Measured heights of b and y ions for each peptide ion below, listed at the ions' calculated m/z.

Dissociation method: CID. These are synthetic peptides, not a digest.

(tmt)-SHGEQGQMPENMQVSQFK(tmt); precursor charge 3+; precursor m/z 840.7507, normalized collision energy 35
376.28	240	y1
413.21	80	b6^2+
454.26	80	b2
477.24	320	b7^2+
523.34	400	y2
542.76	200	b8^2+
640.33	120	b4
651.40	160	y3
655.80	160	b10^2+
712.82	240	b11^2+
718.87	799	y10^2+
738.43	999	y4
768.38	120	b5
778.35	599	b12^2+
784.39	240	y11^2+
825.41	80	b6
891.91	999	b14^2+
935.42	200	b15^2+
953.46	280	b7
965.56	280	y6
999.45	320	b16^2+
1072.99	360	b17^2+
1084.50	999	b8
1096.60	120	y7
1210.65	80	y8
1436.74	200	y10

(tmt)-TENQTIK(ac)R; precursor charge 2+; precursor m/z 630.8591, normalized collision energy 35
280.18	20	y4^2+
331.22	250	b1
344.21	30	y5^2+
345.22	260	y2
401.23	80	y6^2+
458.31	100	y3
460.26	529	b2
465.75	40	y7^2+
543.80	150	b7^2+
559.36	330	y4
574.30	300	b3
687.41	190	y5
702.36	300	b4
801.46	889	y6
803.41	719	b5
916.49	999	b6
930.50	430	y7
1086.60	769	b7

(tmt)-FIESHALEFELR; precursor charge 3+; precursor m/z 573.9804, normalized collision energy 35
175.12	20	y1
288.20	310	y2
377.24	20	b1
417.25	40	y3
422.23	699	b5^2+
457.75	999	b6^2+
490.32	30	b2
507.77	90	y8^2+
514.29	150	b7^2+
551.29	380	y9^2+
564.31	230	y4
578.81	130	b8^2+
619.37	470	b3
652.35	140	b9^2+
693.36	370	y5
706.40	300	b4
716.87	330	b10^2+
773.41	50	b11^2+
806.44	519	y6
843.46	30	b5
877.48	400	y7
914.49	20	b6
1027.58	10	b7

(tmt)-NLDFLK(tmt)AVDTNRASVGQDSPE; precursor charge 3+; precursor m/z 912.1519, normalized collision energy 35
344.21	41	b1
457.30	20	b2
572.32	285	b3
595.37	184	b6^2+
630.79	102	y12^2+
632.25	41	y6
680.42	122	b8^2+
719.39	20	b4
731.32	20	y7
737.94	999	b9^2+
773.36	20	y15^2+
788.46	41	b10^2+
818.35	41	y8
832.48	61	b5
845.48	61	b11^2+
889.39	143	y9
923.53	41	b12^2+
951.99	41	y16^2+
959.05	41	b13^2+
1002.57	82	b14^2+
1045.49	41	y10
1052.10	122	b15^2+
1080.61	61	b16^2+
1082.07	285	y18^2+
1139.58	20	y19^2+
1144.64	82	b17^2+
1159.53	41	y11
1196.12	61	y20^2+
1202.16	285	b18^2+
1245.67	204	b19^2+
1260.77	489	b7
1375.61	41	y13
1474.87	61	b9
1545.71	41	y15

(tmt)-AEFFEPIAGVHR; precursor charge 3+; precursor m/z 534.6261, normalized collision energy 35
175.12	140	y1
234.64	20	y4^2+
270.16	60	y5^2+
301.21	20	b1
312.18	60	y2
326.70	10	y6^2+
375.22	989	y7^2+
411.25	60	y3
430.25	200	b2
439.75	40	y8^2+
468.27	490	y4
513.28	360	y9^2+
539.30	290	y5
577.32	340	b3
586.81	20	y10^2+
652.39	130	y6
714.38	340	b11^2+
724.39	500	b4
749.44	579	y7
853.43	999	b5
878.48	30	y8
1063.57	20	b7

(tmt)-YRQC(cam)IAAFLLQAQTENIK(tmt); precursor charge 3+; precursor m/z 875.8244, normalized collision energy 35
366.73	14	y4^2+
376.28	394	y1
417.25	14	y5^2+
481.28	28	y6^2+
489.36	464	y2
511.28	56	b6^2+
546.79	70	b7^2+
549.33	14	b2
580.83	14	y8^2+
603.40	197	y3
620.33	239	b8^2+
637.37	42	y9^2+
676.87	324	b9^2+
677.39	211	b3
693.91	28	y10^2+
732.45	267	y4
733.41	366	b10^2+
767.45	42	y11^2+
797.44	999	b11^2+
802.96	56	y12^2+
832.96	506	b12^2+
833.49	802	y5
837.42	127	b4
895.02	56	y14^2+
896.99	253	b13^2+
947.51	281	b14^2+
950.51	14	b5
961.55	253	y6
975.04	113	y15^2+
1012.04	324	b15^2+
1021.55	42	b6
1032.59	281	y7
1039.07	28	y16^2+
1069.06	366	b16^2+
1092.58	98	b7
1117.12	70	y17^2+
1125.60	605	b17^2+
1160.65	169	y8
1239.65	84	b8
1273.73	98	y9
1352.73	70	b9
1386.82	42	y10
1465.82	98	b10
1593.88	183	b11
1664.91	42	b12

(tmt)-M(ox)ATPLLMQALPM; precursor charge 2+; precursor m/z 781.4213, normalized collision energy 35
247.11	250	y2
360.20	23	y3
549.29	23	b3
559.29	45	y5
646.34	182	b4
690.33	136	y6
759.43	500	b5
872.51	136	b6
1003.55	91	b7
1202.65	45	b9
1315.73	999	b10

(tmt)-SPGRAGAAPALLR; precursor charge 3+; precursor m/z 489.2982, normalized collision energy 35
175.12	210	y1
285.19	150	y5^2+
288.20	30	y2
314.19	330	b4^2+
317.20	150	b1
320.71	20	y6^2+
349.71	30	b5^2+
378.22	30	b6^2+
384.74	40	y8^2+
401.29	40	y3
414.26	40	b2
420.26	30	y9^2+
449.26	100	b8^2+
471.28	100	b3
472.32	90	y4
498.31	50	y10^2+
526.82	60	y11^2+
533.30	679	b10^2+
569.38	500	y5
589.85	999	b11^2+
640.41	160	y6
646.39	589	b12^2+
711.45	40	y7
768.47	90	y8
839.51	170	y9
897.51	20	b8
1065.60	20	b10
1178.68	30	b11

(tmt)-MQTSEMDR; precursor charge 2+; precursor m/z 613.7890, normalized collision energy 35
175.12	110	y1
275.62	10	y4^2+
290.15	20	y2
361.21	150	b1
369.66	30	y6^2+
421.19	330	y3
433.69	30	y7^2+
489.27	200	b2
550.23	70	y4
590.32	260	b3
637.26	80	y5
677.35	130	b4
738.31	140	y6
806.39	629	b5
866.37	190	y7
937.43	190	b6
1052.46	999	b7

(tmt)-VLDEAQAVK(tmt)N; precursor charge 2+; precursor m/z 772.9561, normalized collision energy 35
329.24	190	b1
442.32	130	b2
490.32	170	y2
557.35	869	b3
589.39	100	y3
660.42	140	y4
686.39	250	b4
706.93	999	b9^2+
757.43	110	b5
788.48	50	y5
859.52	160	y6
885.49	210	b6
956.53	190	b7
988.56	470	y7
1055.59	230	b8
1103.59	130	y8
1216.67	190	y9